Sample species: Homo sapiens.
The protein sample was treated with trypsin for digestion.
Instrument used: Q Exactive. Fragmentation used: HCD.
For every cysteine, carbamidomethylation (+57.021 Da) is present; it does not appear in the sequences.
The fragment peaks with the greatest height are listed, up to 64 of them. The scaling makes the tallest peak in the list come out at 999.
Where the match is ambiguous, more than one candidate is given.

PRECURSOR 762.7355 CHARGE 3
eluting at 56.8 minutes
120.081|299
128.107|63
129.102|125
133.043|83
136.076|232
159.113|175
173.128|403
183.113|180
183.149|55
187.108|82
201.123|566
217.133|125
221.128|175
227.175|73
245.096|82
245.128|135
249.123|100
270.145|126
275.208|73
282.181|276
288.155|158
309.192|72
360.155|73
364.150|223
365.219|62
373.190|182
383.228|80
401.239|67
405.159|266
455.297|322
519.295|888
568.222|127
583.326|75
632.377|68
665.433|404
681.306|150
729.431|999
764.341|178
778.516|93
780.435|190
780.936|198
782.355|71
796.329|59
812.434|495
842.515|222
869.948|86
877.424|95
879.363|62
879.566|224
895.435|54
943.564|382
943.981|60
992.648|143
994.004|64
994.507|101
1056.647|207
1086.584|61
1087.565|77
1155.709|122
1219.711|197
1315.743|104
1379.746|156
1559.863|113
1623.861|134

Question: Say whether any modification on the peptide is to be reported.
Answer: Yes, oxidation on M17.

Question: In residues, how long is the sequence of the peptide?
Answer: Number of residues: 19.

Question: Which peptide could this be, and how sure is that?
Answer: ISVTFDPFCYLTLPLPM[Oxidation]KK
Match confidence: 99%

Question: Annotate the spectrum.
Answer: {"y2": 275.208, "y4": 519.295, "y5": 632.377, "y6": 729.431, "y6²⁺": 365.219, "y7": 842.515, "y8": 943.564, "y9": 1056.647, "y10": 1219.711, "y11": 1379.746, "y13": 1623.861, "y13²⁺": 812.434, "y14²⁺": 869.948, "y16²⁺": 994.004, "b2": 201.123, "b4": 401.239, "y1-H2O": 129.102, "y4-CH4SO": 455.297, "y6-CH4SO": 665.433, "y7-CH4SO": 778.516, "y8-CH4SO": 879.566, "y9-CH4SO": 992.648, "y10-CH4SO": 1155.709, "y11-CH4SO": 1315.743, "y13-CH4SO": 1559.863, "y13-CH4SO²⁺": 780.435, "b2-H2O": 183.113, "b3-H2O": 282.181, "b4-H2O": 383.228, "a2": 173.128, "internal SV-CO": 159.113, "internal SV": 187.108, "internal PF-CO": 217.133, "internal TF-CO": 221.128, "internal PM[Oxidation]": 245.096, "internal PF": 245.128, "internal TF": 249.123, "internal SVT-H2O": 270.145, "internal SVT": 288.155, "internal FDP": 360.155, "internal TFD": 364.150, "internal PM[Oxidation]K": 373.190, "internal PFC": 405.159, "internal PFCY": 568.222, "internal PLPM[Oxidation]K": 583.326, "internal PFCYL": 681.306, "internal PFCYLT": 782.355, "imm. F": 120.081, "imm. C(cam)": 133.043, "imm. Y": 136.076, "y13-CH4SO²⁺ 13C": 780.936, "y16²⁺ 13C": 994.507}

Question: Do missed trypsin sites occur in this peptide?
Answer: Missed after K18; count 1.